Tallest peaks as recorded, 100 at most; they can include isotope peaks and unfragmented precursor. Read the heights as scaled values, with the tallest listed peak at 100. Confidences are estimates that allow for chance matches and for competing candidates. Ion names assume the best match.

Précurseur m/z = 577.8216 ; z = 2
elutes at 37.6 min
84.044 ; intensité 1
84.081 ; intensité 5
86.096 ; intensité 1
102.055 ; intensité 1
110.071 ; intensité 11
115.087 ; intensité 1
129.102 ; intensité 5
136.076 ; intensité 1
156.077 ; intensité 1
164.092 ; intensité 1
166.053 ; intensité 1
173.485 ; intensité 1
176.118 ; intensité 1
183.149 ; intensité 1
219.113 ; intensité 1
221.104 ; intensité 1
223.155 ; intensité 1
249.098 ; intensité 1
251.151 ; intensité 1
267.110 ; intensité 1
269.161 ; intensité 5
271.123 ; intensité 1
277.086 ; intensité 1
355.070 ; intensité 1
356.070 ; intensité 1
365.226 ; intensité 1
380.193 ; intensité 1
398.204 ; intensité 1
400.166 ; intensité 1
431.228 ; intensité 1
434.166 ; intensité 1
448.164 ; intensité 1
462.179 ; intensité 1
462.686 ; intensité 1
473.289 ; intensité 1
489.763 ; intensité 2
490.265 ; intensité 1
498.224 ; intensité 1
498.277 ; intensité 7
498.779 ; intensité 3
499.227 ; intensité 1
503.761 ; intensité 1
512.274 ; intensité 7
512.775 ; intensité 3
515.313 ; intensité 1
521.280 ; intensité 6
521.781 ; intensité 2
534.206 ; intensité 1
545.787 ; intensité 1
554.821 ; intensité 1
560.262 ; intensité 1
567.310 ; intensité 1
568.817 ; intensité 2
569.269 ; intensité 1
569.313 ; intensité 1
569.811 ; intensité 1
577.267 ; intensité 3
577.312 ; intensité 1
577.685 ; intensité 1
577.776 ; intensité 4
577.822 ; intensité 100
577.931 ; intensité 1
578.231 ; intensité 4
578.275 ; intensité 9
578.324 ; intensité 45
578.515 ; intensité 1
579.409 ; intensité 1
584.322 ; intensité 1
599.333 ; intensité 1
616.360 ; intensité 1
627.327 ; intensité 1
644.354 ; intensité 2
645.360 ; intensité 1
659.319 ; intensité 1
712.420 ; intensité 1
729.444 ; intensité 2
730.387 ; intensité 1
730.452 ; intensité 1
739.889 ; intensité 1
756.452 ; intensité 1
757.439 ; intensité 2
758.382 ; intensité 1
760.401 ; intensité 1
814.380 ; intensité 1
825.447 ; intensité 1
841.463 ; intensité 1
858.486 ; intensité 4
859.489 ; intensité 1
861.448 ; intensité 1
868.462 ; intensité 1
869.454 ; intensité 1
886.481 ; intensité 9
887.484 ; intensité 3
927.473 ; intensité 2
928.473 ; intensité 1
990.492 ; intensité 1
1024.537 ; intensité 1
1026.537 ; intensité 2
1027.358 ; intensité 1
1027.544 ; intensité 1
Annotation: y2+ = 269.161, y3+ = 398.204, y7+ = 927.473, y8+ = 1026.537, b4+ = 515.313, b5+ = 644.354, b6+ = 757.439, b7+ = 886.481, b8++ = 512.274, y2-H2O+ = 251.151, y3-H2O+ = 380.193, b5-NH3+ = 627.327, b7-NH3+ = 869.454, b8-NH3++ = 503.761, a5+ = 616.360, a6+ = 729.444, a7+ = 858.486, parent-H2O++ = 568.817, parent++ = 577.822, internal EH-H2O = 249.098, internal EH = 267.110, imm(E-H2O) = 84.044, imm(K-NH3) = 84.081, imm(L/I) = 86.096, imm(E) = 102.055, imm(H) = 110.071, b8++ 13C = 512.775, parent-H2O++ 13C = 569.313, parent-H2O++ 13C2 = 569.811, b5+ 13C = 645.360, a6+ 13C = 730.452, a7+ 13C = 859.489, b7+ 13C = 887.484, y7+ 13C = 928.473, y8+ 13C = 1027.544
Proposed peptide: KVMREIEHL
Reliability: 99%
Molecular formula: C50H87N15O14S; Precursor error: +0.8 ppm; Intensity explained: 58%; Backbone bonds with an ion: 7 of 8; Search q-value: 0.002; Source protein: Structural maintenance of chromosomes protein 2 (SMC2, O95347); Organism: Homo sapiens

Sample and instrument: Sample origin: Homo sapiens. Conditions of this sample: run type: fraction series; strain: SK-N-MC expressing HLA-A*02:01; material: cells; health: Ewing sarcoma; treatment: interferon gamma; dose: 100 IU/mL; time: 24 h; extract: HLA class I peptides (bb7.2 immunoprecipitation); fraction: 7. Protease: none. Peptides were fragmented with HCD and the spectra were recorded on Orbitrap Fusion.